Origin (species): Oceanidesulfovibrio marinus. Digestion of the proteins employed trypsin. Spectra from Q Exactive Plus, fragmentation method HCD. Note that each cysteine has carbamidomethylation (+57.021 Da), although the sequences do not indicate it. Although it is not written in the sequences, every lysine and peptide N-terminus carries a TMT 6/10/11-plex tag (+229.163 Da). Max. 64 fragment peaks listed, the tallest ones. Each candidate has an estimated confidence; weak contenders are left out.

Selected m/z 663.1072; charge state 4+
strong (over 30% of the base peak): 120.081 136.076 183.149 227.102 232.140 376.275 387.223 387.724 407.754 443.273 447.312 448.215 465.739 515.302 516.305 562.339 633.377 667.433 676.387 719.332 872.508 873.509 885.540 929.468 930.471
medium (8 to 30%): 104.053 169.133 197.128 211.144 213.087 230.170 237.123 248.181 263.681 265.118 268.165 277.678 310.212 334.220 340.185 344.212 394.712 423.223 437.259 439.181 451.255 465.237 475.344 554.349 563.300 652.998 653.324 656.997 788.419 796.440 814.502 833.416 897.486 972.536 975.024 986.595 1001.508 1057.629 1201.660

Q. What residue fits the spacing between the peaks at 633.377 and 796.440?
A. Observed difference: 163.063. Matching residue: tyrosine (Y). Residue mass: 163.063.

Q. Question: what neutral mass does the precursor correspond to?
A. 2648.400 Da, found by subtracting 1.00728 from the m/z and multiplying the difference by 4.

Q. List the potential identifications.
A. NPIIFAMANPDPEITYADAK
Reliability: very strong

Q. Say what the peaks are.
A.
- y1, 376.275
- y2, 447.312
- y3, 562.339
- y4, 633.377
- y5, 796.440
- y6, 897.486
- b1, 344.212
- b3, 554.349
- b4, 667.433
- b5, 814.502
- b6, 885.540
- b9, 1201.660
- internal PEI, 340.185
- internal PDPE, 439.181
- M immonium, 104.053
- F immonium, 120.081
- Y immonium, 136.076
- whole tag, 230.170

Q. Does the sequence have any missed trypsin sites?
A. Count: 0.